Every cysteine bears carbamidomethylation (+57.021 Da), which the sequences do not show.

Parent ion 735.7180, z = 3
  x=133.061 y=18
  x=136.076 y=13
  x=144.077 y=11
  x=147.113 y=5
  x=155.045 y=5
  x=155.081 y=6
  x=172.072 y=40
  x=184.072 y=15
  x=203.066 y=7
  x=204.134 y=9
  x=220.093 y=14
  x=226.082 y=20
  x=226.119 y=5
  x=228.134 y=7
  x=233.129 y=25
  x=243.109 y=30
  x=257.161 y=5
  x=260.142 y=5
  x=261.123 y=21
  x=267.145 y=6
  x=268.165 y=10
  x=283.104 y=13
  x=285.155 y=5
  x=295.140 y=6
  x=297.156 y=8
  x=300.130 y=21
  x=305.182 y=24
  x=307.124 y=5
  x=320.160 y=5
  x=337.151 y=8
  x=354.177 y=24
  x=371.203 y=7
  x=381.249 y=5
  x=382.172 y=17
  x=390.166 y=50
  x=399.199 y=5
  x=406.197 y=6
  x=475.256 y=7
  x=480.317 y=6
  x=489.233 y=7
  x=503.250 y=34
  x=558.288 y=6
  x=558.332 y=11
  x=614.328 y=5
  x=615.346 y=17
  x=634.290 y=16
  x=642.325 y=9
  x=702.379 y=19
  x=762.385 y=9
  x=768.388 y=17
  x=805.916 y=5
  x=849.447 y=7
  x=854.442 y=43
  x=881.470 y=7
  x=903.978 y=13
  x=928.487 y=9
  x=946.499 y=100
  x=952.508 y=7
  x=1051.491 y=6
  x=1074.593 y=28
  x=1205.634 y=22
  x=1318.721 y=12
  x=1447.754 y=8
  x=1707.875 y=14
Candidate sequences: {"NGAGVVPYELMKPFSGPGVTGK": 0.99}
Formula: C100H157N25O29S | Calculated monoisotopic mass: 2204.1300 Da | Backbone bonds with an ion: 17 of 21
Annotation: imm Y (136.076); a2 (144.077); y1 (147.113); b2-NH3 (155.045); internal-GP (155.081); b2 (172.072); y2 (204.134); b3-NH3 (226.082); internal-AGV (228.134); internal-PY-CO (233.129); b3 (243.109); internal-MK (260.142); internal-PY (261.123); b4-NH3 (283.104); internal-GAGV (285.155); b4 (300.130); y3 (305.182); a5 (371.203); b5-NH3 (382.172); internal-PYE (390.166); b5 (399.199); internal-YEL (406.197); internal-VPYE (489.233); internal-PYEL (503.250); y7 (615.346); internal-PYELM (634.290); y8 (702.379); internal-PYELMK (762.385); y15^2 (805.916); y9 (849.447); y16^2 (854.442); y17^2 (903.978); y10-H2O (928.487); y10 (946.499); y11 (1074.593); y12 (1205.634); y13 (1318.721); y14 (1447.754); y16 (1707.875)

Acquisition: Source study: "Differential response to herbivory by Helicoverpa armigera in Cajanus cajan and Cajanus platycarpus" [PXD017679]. The sample is from Cajanus cajan. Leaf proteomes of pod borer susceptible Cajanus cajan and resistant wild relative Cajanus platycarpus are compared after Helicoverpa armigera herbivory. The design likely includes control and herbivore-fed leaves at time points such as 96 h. enzyme=trypsin. Instrument = Q Exactive HF.